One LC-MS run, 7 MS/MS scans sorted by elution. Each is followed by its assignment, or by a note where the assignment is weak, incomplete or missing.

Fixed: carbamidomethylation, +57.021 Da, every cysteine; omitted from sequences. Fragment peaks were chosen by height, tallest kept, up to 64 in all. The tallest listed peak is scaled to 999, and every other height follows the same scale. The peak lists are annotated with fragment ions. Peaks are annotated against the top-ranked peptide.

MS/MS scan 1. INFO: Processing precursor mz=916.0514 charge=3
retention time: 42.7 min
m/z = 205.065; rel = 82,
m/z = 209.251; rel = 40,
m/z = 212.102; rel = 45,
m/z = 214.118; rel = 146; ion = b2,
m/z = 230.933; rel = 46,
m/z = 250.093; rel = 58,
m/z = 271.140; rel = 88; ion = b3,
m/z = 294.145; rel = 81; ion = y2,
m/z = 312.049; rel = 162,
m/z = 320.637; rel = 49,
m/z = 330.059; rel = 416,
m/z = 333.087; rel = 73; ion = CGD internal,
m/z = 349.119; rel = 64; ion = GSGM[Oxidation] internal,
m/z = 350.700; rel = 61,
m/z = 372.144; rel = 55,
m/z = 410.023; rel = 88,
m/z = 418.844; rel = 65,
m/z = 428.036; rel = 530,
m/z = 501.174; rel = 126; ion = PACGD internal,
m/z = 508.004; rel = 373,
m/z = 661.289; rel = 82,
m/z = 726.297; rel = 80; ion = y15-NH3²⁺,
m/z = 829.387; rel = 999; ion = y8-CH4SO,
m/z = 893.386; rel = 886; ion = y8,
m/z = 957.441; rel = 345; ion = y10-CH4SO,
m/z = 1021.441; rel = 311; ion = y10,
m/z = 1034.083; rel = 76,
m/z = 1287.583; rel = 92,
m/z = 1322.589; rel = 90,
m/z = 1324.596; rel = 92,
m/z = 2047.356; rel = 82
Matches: {"NVGSFDNSDENVGSGM[Oxidation]VGAPACGDVM[Oxidation]K": "60%"}
Neutral mass: 2745.132 Da

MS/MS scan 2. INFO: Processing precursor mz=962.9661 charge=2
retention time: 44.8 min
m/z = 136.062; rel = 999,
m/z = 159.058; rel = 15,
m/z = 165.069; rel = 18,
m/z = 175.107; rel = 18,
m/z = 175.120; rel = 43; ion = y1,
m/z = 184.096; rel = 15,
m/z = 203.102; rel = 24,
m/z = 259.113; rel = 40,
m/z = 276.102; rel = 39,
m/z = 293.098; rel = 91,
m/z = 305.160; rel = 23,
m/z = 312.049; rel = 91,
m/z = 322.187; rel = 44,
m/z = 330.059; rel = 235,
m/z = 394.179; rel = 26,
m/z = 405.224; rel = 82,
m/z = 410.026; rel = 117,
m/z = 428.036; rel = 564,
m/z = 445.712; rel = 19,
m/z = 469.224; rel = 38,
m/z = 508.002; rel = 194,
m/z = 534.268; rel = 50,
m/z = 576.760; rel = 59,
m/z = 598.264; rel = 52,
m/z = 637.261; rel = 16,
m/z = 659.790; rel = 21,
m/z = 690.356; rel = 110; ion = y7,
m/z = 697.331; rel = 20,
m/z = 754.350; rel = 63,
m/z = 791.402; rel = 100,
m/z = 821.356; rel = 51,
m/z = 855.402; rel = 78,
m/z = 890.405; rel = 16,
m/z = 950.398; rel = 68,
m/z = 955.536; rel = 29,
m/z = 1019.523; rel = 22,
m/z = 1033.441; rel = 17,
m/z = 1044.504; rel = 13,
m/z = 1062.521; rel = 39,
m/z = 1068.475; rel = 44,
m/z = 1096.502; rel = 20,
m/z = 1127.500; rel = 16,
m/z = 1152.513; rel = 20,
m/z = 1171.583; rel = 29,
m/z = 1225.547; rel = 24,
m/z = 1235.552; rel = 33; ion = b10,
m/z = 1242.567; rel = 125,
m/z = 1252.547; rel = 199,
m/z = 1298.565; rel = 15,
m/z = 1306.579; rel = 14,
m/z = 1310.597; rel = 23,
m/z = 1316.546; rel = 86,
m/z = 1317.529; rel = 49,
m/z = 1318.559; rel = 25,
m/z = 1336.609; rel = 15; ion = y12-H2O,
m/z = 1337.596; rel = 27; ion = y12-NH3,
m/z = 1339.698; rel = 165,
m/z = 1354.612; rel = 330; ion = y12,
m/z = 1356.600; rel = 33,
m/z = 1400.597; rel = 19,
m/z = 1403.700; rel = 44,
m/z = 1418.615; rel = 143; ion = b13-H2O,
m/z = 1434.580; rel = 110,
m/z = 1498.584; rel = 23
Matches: {"RTANQRTDEYGGSLSNR": "60%"}
Neutral mass: 1923.918 Da

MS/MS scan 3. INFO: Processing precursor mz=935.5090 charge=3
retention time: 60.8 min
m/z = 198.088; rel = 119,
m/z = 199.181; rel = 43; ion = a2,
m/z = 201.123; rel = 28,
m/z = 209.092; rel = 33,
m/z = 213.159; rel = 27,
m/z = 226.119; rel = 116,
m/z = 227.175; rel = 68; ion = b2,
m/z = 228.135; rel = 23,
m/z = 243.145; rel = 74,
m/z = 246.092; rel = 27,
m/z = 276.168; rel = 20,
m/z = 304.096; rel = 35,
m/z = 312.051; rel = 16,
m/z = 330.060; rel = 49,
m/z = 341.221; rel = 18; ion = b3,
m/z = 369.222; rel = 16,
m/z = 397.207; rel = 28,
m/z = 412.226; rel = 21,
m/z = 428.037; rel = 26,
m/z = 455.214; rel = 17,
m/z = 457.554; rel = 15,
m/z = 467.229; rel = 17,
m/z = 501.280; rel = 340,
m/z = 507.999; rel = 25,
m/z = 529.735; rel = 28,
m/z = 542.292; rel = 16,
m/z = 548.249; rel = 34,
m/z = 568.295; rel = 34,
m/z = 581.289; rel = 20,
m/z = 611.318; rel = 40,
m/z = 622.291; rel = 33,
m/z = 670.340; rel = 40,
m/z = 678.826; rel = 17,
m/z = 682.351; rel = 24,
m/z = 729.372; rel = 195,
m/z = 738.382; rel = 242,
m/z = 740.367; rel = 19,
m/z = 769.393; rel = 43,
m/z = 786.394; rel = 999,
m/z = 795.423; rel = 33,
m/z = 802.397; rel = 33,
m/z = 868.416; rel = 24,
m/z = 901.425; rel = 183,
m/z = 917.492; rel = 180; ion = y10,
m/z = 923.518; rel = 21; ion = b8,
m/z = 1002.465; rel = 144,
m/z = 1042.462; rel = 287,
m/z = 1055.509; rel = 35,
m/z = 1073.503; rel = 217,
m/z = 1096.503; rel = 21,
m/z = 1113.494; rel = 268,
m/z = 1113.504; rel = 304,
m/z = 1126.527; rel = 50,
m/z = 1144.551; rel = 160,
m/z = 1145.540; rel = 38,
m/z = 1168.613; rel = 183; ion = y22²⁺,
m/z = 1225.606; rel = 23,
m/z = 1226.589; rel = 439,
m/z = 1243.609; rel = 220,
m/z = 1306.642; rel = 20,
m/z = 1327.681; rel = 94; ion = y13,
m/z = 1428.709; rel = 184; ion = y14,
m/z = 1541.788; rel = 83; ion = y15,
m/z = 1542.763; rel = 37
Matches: {"ILNKPVEELNIITCHLGNGGSVSAIR": "90%"}
Modified residues: only the fixed ones
Theoretical neutral mass: 2803.5014 Da
Bond coverage: 8 of 25
Neutral mass: 2803.505 Da

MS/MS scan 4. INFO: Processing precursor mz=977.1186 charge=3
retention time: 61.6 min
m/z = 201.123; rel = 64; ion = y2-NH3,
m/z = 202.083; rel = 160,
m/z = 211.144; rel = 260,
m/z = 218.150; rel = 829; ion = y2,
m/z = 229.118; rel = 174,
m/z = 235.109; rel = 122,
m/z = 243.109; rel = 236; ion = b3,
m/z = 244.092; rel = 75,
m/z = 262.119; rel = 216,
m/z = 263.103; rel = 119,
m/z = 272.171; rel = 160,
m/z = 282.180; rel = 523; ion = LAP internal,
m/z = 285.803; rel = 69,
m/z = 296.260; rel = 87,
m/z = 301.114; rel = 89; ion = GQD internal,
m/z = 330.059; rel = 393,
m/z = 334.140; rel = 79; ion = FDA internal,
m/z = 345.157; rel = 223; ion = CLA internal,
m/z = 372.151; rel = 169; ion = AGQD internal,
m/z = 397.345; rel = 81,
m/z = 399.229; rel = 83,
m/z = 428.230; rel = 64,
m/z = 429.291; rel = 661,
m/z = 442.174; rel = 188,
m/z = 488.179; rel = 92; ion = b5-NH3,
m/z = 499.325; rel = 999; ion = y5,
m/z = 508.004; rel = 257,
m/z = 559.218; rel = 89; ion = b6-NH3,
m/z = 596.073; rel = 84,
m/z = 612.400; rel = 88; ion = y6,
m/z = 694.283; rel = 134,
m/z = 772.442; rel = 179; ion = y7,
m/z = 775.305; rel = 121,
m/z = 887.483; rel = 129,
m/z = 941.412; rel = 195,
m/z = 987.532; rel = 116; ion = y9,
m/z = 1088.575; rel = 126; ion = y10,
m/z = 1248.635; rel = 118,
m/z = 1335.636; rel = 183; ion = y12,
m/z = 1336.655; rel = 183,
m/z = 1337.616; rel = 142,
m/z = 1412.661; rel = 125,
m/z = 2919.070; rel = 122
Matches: {"GANFDAYAGQDIVSNASCTTNCLAPLAK": "90%"}
Modified residues: only the fixed ones
Theoretical neutral mass: 2928.3382 Da
Bond coverage: 8 of 27
Neutral mass: 2928.334 Da

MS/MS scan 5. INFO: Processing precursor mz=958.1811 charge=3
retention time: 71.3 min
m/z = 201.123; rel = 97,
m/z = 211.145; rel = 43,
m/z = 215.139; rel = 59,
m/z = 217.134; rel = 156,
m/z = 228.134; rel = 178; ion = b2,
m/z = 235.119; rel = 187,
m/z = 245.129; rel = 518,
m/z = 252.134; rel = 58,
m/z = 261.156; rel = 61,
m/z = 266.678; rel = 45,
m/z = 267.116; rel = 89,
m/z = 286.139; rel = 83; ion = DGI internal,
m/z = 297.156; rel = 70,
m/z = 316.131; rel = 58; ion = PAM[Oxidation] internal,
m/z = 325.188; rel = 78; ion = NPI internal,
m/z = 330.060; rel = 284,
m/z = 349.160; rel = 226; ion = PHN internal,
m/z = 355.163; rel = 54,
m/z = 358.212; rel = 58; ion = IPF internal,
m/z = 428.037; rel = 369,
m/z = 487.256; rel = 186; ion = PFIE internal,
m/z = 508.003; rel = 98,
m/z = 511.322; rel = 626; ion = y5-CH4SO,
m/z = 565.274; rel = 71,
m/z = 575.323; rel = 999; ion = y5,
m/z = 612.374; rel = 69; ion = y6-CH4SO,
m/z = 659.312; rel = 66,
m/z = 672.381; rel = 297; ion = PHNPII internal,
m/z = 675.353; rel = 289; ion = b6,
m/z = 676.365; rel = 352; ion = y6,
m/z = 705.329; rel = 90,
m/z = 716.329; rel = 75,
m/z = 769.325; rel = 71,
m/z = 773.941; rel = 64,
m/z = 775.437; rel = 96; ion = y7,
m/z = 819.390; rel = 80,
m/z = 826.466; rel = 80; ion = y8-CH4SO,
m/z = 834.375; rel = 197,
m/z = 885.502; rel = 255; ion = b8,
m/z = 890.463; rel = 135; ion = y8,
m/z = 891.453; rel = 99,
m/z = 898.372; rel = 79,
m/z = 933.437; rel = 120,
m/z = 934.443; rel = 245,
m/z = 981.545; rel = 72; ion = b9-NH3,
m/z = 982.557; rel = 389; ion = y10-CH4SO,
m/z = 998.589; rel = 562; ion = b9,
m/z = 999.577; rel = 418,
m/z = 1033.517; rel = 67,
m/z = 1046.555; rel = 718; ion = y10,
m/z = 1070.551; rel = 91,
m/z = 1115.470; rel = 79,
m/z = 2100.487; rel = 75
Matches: {"LNVPHNPIIPFIEGDGIGVDVTPAM[Oxidation]LK": "90%"}
Modified residues: oxidation on M25
Theoretical neutral mass: 2871.5205 Da
Bond coverage: 9 of 26
Neutral mass: 2871.521 Da

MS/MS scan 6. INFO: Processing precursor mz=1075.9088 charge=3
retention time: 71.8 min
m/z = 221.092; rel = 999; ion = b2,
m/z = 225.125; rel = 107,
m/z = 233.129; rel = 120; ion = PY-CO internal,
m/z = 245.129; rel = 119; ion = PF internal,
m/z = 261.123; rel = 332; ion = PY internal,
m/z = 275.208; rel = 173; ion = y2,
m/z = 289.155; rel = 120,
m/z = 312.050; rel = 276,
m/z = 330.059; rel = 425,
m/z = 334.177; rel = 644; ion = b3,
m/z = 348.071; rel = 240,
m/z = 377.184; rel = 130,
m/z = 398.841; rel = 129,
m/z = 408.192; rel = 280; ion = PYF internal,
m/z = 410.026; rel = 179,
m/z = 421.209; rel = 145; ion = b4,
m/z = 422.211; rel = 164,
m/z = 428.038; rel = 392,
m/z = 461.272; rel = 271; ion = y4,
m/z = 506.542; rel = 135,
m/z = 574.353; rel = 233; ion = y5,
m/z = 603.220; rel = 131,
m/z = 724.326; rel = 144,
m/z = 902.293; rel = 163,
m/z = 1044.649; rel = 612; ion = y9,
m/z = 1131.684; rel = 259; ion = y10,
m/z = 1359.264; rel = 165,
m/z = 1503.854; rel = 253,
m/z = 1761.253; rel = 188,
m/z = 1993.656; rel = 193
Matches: {"GYLSPYFINKPDTGAVELESPFILLADKK": "90%"}
Modified residues: none
Theoretical neutral mass: 3224.7009 Da
Bond coverage: 8 of 28
Neutral mass: 3224.705 Da

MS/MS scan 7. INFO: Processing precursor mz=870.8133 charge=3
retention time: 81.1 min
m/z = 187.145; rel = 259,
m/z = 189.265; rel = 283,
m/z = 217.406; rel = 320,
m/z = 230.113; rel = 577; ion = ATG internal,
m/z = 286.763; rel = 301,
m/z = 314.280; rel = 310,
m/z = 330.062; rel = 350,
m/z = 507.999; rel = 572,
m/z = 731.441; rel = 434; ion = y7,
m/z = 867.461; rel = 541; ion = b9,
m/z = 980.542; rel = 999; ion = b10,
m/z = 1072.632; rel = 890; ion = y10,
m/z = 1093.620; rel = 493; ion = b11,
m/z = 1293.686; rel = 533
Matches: {"DAGGKPDLILIATGSEVEITVLAAEK": "30%", "DAGGKPDLLLIATGSEVEITVLAAEK": "30%"}
Neutral mass: 2609.418 Da

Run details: Runs appear to be phosphoproteomic analyses (HAMMOC phosphopeptide enrichment) of Klebsiella pneumoniae and a magA-related sample. Digestion of the proteins employed trypsin.